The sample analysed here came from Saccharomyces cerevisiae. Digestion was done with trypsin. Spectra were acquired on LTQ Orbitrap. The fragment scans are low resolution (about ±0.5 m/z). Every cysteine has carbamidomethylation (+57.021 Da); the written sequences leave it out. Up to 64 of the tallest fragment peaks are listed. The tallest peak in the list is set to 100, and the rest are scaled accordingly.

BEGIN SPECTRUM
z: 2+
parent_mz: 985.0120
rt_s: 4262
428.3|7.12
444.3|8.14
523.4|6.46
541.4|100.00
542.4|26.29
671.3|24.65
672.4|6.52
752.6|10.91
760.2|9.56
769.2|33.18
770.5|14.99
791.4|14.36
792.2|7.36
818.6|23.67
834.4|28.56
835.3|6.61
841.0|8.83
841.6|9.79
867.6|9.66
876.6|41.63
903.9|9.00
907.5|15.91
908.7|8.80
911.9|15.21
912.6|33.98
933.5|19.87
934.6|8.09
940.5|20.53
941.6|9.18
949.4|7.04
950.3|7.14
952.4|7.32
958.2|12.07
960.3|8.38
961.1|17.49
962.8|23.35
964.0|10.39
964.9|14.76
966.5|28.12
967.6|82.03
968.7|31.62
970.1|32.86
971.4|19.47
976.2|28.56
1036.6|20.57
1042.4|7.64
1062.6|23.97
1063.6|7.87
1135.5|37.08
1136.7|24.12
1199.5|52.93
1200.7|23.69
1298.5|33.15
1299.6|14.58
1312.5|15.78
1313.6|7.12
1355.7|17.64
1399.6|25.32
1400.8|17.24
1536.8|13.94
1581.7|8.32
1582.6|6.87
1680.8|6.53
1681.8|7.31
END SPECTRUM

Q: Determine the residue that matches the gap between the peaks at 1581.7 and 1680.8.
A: The difference is 99.1, which corresponds to valine (V), residue mass 99.1.

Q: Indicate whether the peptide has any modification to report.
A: No, nothing to report.

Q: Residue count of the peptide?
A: 18 amino acid residues.

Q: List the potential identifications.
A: YGIVHSLHEVYGPEVAAK
Assignment confidence: firm, 99%
Runners-up: none found

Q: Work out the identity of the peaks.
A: y_11+ (1199.5); b_16++ (876.6); b_10+ (1135.5); y_14++ (769.2); b_11+ (1298.5); y_8+ (834.4); precursor-H2O++ (976.2); y_13+ (1399.6); y_7+ (671.3); b_10+ M+1 (1136.7); y_10+ (1062.6); y_15++ (818.6); b_9+ (1036.6); y_9+ (933.5); b_12+ (1355.7); b_8+ (907.5); y_12+ (1312.5); b_17++ (911.9); b_7+ (770.5); b_11+ M+1 (1299.6); b_14++ (791.4); y_14+ (1536.8); b_15++ (841.0); b_8+ M+1 (908.7); b_14+ (1581.7); y_9+ M+1 (934.6); y_10+ M+1 (1063.6); b_15+ M+1 (1681.8); y_12+ M+1 (1313.6); b_14+ M+1 (1582.6); y_8+ M+1 (835.3); b_15+ (1680.8); y_7+ M+1 (672.4)